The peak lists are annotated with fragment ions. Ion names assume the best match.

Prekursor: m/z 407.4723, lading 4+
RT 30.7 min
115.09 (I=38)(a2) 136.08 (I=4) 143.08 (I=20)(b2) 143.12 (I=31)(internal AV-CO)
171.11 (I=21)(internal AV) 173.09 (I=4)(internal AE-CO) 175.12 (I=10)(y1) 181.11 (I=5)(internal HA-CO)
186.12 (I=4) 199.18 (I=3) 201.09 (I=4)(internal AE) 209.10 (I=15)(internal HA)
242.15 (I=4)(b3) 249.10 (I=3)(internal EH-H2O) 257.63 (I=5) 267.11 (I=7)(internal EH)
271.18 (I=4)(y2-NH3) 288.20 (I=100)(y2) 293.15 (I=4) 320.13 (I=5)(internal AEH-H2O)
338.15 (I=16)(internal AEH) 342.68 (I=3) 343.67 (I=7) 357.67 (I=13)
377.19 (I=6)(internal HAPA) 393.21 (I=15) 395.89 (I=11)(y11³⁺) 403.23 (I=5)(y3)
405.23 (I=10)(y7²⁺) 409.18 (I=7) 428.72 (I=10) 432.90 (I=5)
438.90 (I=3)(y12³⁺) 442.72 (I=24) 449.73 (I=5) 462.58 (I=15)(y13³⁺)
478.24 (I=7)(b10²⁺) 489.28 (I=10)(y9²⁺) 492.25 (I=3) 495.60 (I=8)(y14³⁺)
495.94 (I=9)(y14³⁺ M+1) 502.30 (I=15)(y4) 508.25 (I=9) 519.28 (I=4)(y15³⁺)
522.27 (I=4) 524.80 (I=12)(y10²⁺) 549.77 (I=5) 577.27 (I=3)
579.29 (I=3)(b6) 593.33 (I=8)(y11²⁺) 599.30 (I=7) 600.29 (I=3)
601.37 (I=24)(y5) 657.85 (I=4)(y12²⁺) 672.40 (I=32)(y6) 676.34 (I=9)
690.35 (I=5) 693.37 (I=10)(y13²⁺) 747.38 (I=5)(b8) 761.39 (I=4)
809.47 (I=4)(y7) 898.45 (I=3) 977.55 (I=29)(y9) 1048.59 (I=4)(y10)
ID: AAVAEHAPAHAVVDLR 99%
Mods: none
Monoisotopic mass: 1625.8638 Da
Precursor mass error: -2.3 ppm
Intensity explained: 76%
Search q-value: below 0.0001
Source protein: Photosynthetic apparatus regulatory protein RegA (Pden_2781, A1B5S1)
Location: 48-63
Organism: Paracoccus denitrificans
Order not fixed by the main ion series: none

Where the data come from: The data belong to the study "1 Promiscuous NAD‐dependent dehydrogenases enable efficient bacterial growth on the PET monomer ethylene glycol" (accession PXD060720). Taxonomy: Paracoccus denitrificans SD1. Proteins were cut into peptides with trypsin. Fragment spectra were generated by HCD and measured on Orbitrap Exploris 480.